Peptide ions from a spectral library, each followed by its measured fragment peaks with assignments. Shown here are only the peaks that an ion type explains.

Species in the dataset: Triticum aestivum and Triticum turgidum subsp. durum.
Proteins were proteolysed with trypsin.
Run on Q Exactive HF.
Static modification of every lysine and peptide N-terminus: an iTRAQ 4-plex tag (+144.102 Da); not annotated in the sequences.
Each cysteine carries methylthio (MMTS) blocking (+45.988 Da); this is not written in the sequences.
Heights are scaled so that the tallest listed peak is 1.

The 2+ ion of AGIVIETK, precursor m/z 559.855
145.109; 0.34 "cleaved tag"
188.152; 0.10 "a1"
216.147; 0.07 "b1"
273.168; 0.10 "b2"
291.213; 0.32 "y1"
358.257; 0.18 "a3"
386.250; 0.35 "b3"
392.261; 0.32 "y2"
485.319; 0.19 "b4"
503.292; 0.09 "y3-H2O"
521.305; 0.14 "y3"
634.385; 0.29 "y4"
733.454; 0.27 "y5"
903.554; 0.10 "y7"
1118.699; 1.00 "precursor"
Confidence in the match: firm

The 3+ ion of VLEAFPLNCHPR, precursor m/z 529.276
110.071; 0.32 "imm H"
120.081; 0.65 "imm F"
145.109; 0.29 "cleaved tag"
175.119; 0.11 "y1"
183.149; 0.17 "int. PL-CO"
211.145; 0.04 "int. PL"
216.183; 0.09 "a1"
244.177; 0.15 "b1"
255.143; 0.06 "y2-NH3"
272.171; 0.26 "y2"
357.260; 0.07 "b2"
409.226; 0.08 "y3"
458.306; 0.08 "a3"
486.303; 0.48 "b3"
557.340; 1.00 "b4"
558.226; 0.21 "y4"
655.243; 0.09 "y5-NH3"
672.271; 0.73 "y5"
676.416; 0.11 "a5"
704.409; 0.39 "b5"
785.351; 0.45 "y6"
865.370; 0.10 "y7-NH3"
882.398; 0.57 "y7"
Confidence in the match: firm

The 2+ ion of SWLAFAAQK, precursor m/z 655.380
120.081; 0.24 "imm F"
145.108; 0.38 "cleaved tag"
204.146; 0.08 "a1"
232.140; 0.17 "b1"
291.213; 0.40 "y1"
418.217; 0.15 "b2"
490.309; 0.16 "y3"
531.300; 0.09 "b3"
561.345; 0.13 "y4"
602.339; 0.11 "b4"
708.411; 0.25 "y5"
749.404; 0.09 "b5"
779.449; 0.30 "y6"
892.538; 0.10 "y7"
1078.621; 0.14 "y8"
1309.747; 1.00 "precursor"
Confidence in the match: firm

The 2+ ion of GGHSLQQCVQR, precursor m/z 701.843
101.071; 0.02 "imm Q"
110.071; 0.04 "imm H"
112.086; 0.01 "imm R-NH3"
145.109; 0.03 "cleaved tag"
174.136; 0.02 "a1"
175.118; 0.09 "y1"
202.132; 0.02 "b1"
259.152; 0.04 "b2"
368.216; 0.09 "a3"
396.210; 0.07 "b3"
465.230; 0.06 "b4-H2O"
483.244; 0.03 "b4"
551.241; 0.03 "y4"
596.321; 0.03 "b5"
679.293; 0.05 "y5"
724.385; 0.05 "b6"
807.358; 0.10 "y6"
852.450; 0.03 "b7"
920.446; 0.12 "y7"
1007.471; 0.20 "y8"
1144.530; 0.04 "y9"
1201.546; 0.07 "y10"
1402.676; 1.00 "precursor"
Confidence in the match: firm

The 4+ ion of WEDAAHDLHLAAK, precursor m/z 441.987
110.071; 0.84 "imm H"
145.109; 0.22 "cleaved tag"
159.089; 0.08 "imm W"
253.091; 0.11 "int. HD"
291.213; 0.58 "y1"
342.217; 0.07 "y5^2"
362.251; 0.47 "y2"
366.176; 0.10 "int. HDL"
393.220; 0.09 "int. HLAA"
433.285; 0.67 "y3"
546.367; 0.08 "y4"
575.256; 0.23 "b3"
610.281; 0.12 "b9^2"
646.289; 0.24 "b4"
717.327; 0.22 "b5"
969.423; 1.00 "b7"
1082.493; 0.13 "b8"
Confidence in the match: firm

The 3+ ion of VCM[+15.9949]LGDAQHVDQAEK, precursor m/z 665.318
101.071; 0.08 "imm Q"
110.071; 1.00 "imm H"
145.109; 0.44 "cleaved tag"
209.139; 0.07 "int. HV-CO"
216.182; 0.08 "a1"
237.135; 0.04 "int. HV"
244.091; 0.04 "int. DQ"
244.178; 0.06 "b1"
291.214; 0.44 "y1"
393.175; 0.04 "b2"
402.247; 0.08 "y2-H2O"
420.254; 0.14 "y2"
476.210; 0.08 "b3-CH4SO"
491.290; 0.16 "y3"
540.208; 0.12 "b3"
601.331; 0.06 "y4-H2O"
602.325; 0.16 "y4-NH3"
619.353; 0.27 "y4"
653.291; 0.11 "b4"
659.648; 0.09 "precursor-NH3^3"
688.297; 0.07 "b11^2"
710.317; 0.07 "b5"
734.377; 0.88 "y5"
801.391; 0.06 "y13^2"
825.343; 0.32 "b6"
832.373; 0.10 "b7-CH4SO"
833.445; 0.47 "y6"
896.374; 0.24 "b7"
960.434; 0.29 "b8-CH4SO"
970.496; 0.42 "y7"
1024.430; 0.38 "b8"
1161.496; 0.23 "b9"
Confidence in the match: firm